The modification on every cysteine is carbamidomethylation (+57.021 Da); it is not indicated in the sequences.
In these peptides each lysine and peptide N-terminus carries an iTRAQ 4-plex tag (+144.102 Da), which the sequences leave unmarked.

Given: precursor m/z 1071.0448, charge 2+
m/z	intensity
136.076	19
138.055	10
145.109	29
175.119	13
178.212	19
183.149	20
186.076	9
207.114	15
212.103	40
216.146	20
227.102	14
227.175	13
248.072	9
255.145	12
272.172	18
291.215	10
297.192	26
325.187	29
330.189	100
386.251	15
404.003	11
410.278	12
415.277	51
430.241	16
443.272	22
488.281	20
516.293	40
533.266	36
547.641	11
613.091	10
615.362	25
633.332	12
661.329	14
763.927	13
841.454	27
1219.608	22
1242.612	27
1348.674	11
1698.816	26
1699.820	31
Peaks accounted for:
  175.119 y1 +R
  272.172 y2 +P
  516.293 y4 +PF
  615.362 y5 +V
  841.454 y7 +PE
  1242.612 y11
  1698.816 y15
  216.146 b1 +A
  330.189 b2 +N
  443.272 b3 +I
  255.145 y2-17
  415.277 a3
  212.103 internal NP
  227.102 internal PE
  325.187 internal NIP
  145.109 whole tag
  1699.820 y15 iso1
Potential peptides: {"ANIPIMDTGENPEVPFPR": 0.99}
Chemical formula: C92[13C]3H149N24[15N]O29S
Intensity explained: 60%
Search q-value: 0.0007
Protein: V-type proton ATPase 116 kDa subunit a 1 (Atp6v0a1, Q9Z1G4)
Location: 75-92
Species: Mus musculus
Precursor neutral mass: 2140.075 Da
Residues whose order the peaks leave open: P4-D7, T8-N11, P12-E13, P15-F16

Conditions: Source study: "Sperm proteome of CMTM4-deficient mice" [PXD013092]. Sample from Mus musculus. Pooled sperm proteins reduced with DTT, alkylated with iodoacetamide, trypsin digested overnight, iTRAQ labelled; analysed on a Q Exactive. Recorded for this sample: material: sperm; itraq mix: Cmtm4 knockout and wild type. Cleaved with trypsin. The instrument was Q Exactive.